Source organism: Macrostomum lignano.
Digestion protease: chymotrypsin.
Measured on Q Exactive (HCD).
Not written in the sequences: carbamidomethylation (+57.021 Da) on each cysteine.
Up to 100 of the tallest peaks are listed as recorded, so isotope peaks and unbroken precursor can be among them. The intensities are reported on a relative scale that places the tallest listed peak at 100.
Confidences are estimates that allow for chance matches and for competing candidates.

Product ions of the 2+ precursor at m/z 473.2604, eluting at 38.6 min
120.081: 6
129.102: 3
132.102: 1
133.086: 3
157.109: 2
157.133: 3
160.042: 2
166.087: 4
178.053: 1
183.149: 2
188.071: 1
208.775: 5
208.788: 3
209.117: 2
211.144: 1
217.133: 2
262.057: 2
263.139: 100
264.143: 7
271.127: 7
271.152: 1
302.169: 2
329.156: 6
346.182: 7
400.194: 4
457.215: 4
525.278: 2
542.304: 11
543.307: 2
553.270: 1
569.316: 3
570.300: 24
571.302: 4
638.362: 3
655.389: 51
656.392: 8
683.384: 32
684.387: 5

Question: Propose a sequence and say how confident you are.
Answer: RNEGLLPF (99%)

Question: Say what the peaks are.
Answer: 120.081 (imm F), 166.087 (y1), 183.149 (int. LP-CO), 211.144 (int. LP), 263.139 (y2), 264.143 (y2 iso1), 271.152 (b2), 400.194 (b3), 457.215 (b4), 542.304 (a5), 543.307 (a5 iso1), 553.270 (b5-NH3), 570.300 (b5), 571.302 (b5 iso1), 655.389 (a6), 656.392 (a6 iso1), 683.384 (b6), 684.387 (b6 iso1)

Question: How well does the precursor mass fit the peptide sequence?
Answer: Calc. m/z 473.2613, error -1.8 ppm.

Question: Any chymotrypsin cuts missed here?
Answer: Yes; the enzyme missed 1, after L5.